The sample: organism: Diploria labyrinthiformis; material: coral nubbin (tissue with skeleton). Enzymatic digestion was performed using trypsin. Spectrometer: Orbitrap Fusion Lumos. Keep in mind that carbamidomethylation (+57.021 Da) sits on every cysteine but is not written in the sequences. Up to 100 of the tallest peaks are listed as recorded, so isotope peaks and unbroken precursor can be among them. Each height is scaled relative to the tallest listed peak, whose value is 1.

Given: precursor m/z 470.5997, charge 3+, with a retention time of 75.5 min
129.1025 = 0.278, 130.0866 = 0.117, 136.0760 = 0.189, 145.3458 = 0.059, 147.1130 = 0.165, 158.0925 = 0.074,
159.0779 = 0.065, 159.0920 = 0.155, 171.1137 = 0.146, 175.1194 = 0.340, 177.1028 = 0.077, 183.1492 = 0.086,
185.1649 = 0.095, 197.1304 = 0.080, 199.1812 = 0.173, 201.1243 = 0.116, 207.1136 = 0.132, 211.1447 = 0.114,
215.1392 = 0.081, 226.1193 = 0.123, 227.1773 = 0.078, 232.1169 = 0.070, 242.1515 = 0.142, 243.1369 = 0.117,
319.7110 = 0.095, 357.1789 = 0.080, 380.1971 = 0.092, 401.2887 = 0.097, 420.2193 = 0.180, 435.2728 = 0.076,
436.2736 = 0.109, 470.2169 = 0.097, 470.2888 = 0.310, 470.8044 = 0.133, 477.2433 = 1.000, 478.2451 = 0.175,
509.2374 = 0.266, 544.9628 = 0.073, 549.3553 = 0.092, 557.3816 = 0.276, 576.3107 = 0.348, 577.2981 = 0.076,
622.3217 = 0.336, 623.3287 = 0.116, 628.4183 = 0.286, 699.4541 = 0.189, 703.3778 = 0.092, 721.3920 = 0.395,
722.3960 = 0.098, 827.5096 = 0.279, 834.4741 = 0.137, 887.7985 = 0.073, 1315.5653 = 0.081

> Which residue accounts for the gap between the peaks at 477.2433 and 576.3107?
Delta = 99.0674; match: valine (V) (residue mass 99.0684).

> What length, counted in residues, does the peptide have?
The peptide is 13 residues long.

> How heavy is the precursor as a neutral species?
In daltons, 1408.777, from (m/z − 1.00728) × 3.

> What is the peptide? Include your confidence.
1. EIHEIVLVGGSTR 0.99

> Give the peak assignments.
477.2433 y(5), 721.3920 b(6), 576.3107 y(6), 175.1194 y(1), 622.3217 b(5), 509.2374 b(4), 420.2193 y(4), 478.2451 y(5) isotope, 834.4741 b(7), 243.1369 b(2), 623.3287 b(5) isotope, 722.3960 b(6) isotope, 703.3778 b(6)-H2O, 380.1971 b(3), 215.1392 a(2), 158.0925 y(1)-NH3

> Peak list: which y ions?
y1, y4, y5 and y6.

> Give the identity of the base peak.
What appears at m/z 477.2433 is y(5), namely the last 5 residues (GGSTR), charge 1+.

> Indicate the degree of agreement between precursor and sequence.
Referenced to the computed m/z of 470.5964, the error is +7.0 ppm.